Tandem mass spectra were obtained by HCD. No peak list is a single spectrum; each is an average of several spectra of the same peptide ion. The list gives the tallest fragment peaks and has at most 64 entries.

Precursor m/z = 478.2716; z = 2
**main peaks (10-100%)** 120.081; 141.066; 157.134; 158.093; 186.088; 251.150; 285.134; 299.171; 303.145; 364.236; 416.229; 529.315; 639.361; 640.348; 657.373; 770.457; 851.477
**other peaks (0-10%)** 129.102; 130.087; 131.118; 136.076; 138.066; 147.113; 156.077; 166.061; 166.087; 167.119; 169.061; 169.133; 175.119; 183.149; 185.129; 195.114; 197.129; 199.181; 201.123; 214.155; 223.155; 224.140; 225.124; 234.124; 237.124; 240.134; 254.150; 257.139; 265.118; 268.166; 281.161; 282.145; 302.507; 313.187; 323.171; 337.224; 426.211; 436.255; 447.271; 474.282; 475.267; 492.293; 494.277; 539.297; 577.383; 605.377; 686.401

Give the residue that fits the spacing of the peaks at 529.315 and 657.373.
Measured gap 128.058 versus residue mass 128.059: a match to glutamine (Q).

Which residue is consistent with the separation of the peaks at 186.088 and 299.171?
Difference 113.083, in line with leucine or isoleucine (L/I) (residue mass 113.084).

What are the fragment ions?
F immonium	120.081
AL-CO internal	157.134
a2	158.093
y1	166.087
b2-NH3	169.061
AL internal	185.129
b2	186.088
LH-CO internal	223.155
LH internal	251.150
b3-H2O	281.161
b3-NH3	282.145
y2-H2O	285.134
b3	299.171
y2	303.145
ALQ internal	313.187
LLH internal	364.236
y3	416.229
QLLH internal	492.293
y4	529.315
y5-NH3	640.348
y5	657.373
y6	770.457

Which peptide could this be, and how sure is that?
{"NALQLLHF": 0.99}

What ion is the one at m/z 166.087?
The peak at m/z 166.087 is assigned to y1, which represents the last residue (F), charge 1+.

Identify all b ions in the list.
b2 and b3.

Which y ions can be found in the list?
y1, y2, y3, y4, y5 and y6.